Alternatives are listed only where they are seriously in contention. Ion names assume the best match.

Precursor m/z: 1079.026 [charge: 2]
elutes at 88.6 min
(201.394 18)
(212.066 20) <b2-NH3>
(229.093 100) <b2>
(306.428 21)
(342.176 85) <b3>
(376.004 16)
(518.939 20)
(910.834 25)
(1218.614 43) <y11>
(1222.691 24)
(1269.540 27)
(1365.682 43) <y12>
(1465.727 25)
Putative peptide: NNLYGMVFGLNSFDITSHK (60%)
Neutral mass: 2156.037 Da

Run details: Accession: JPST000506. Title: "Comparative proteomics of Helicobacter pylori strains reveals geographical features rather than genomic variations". The study profiles the whole proteomes of 7 Helicobacter pylori strains by LC-MS/MS. It searches the data against a non-redundant tryptic peptide database built from 52 sequenced H. pylori genomes, so that strains without a sequenced genome can also be analysed. Strains are clustered by proteome profile and compared with genome-based clustering, and phosphorylation sites are identified. Recorded for this sample: organism: Helicobacter pylori. enzyme=trypsin.